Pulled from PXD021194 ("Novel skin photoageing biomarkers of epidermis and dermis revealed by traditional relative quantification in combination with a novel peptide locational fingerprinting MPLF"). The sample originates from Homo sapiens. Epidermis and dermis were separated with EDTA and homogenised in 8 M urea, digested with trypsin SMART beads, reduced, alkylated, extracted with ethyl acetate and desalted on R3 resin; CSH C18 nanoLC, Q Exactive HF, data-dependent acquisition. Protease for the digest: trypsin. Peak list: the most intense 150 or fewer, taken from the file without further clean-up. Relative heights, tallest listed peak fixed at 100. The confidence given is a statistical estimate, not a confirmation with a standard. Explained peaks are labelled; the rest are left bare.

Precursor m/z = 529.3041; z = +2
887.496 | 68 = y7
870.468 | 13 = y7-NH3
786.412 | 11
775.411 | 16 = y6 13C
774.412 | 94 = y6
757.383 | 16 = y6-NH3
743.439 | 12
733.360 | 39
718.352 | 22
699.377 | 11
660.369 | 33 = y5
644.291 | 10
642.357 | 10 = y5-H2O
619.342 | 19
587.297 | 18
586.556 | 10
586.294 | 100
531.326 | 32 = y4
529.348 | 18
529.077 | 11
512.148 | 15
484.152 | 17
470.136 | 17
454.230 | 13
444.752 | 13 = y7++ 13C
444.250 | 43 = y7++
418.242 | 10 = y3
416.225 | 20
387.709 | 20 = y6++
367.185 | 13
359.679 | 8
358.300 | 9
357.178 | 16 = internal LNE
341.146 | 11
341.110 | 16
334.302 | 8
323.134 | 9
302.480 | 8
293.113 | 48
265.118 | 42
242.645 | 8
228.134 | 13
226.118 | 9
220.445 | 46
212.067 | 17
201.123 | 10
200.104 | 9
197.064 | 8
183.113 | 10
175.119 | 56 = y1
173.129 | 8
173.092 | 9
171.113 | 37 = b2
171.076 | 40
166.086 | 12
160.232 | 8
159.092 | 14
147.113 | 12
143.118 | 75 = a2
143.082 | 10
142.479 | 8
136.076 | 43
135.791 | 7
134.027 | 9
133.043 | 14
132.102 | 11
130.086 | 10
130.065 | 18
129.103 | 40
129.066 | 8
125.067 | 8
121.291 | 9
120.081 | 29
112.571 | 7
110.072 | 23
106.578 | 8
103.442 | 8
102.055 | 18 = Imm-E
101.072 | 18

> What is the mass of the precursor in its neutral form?
(m/z − 1.00728) × 2 = 1056.594 Da.

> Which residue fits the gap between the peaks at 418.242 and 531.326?
The two peaks differ by 113.084; this matches leucine or isoleucine (L/I), residue mass 113.084.

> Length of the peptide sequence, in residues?
9 residues in total.

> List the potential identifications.
GILNEIKDR
Estimated confidence: 99%

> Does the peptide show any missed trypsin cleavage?
1, namely after K7.

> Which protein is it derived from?
Complement component C8 beta chain (C8B, P07358), residues 405 to 413.

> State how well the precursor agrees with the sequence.
Calculated m/z 529.3037 implies an error of +0.8 ppm.